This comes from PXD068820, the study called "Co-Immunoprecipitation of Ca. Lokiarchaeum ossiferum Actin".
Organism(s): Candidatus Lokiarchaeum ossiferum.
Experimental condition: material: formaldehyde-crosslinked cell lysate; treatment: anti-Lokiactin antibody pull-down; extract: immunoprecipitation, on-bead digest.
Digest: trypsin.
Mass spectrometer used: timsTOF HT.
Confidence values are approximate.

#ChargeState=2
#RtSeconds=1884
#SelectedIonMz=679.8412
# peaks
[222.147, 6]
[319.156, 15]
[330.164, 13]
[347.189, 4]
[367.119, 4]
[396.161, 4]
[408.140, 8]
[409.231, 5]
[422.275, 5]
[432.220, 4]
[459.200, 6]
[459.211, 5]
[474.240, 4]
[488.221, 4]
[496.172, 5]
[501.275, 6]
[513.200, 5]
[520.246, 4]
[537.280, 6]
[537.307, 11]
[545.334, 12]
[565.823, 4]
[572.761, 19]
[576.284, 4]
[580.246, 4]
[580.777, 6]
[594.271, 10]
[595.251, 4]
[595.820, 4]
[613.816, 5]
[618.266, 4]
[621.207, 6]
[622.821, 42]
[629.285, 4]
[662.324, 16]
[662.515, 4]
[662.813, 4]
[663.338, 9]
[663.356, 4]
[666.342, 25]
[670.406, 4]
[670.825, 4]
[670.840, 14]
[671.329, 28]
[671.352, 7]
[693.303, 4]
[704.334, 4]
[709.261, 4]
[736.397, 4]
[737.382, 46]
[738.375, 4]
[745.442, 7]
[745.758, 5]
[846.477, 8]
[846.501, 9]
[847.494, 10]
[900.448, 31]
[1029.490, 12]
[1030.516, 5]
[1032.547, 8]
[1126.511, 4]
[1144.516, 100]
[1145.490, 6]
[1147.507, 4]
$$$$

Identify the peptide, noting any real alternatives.
NPDGETTVIIDGK
Estimated confidence: secure, 98%
Alternatives: none

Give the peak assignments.
319.16 is y3, 545.33 is y5, 745.44 is y7, 846.50 is y8, 1032.55 is y10, 622.82 is y12²⁺, 513.20 is b5, 613.82 is y12-H2O²⁺, 367.12 is b4-NH3, 496.17 is b5-NH3, 670.84 is precursor-H2O²⁺, 671.33 is precursor-NH3²⁺

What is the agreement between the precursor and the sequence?
With a calculated m/z of 679.8435, the error comes to -3.4 ppm.

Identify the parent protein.
Uncharacterized protein (NEF87_001635, A0ABY6HPL4), residues 277 to 289.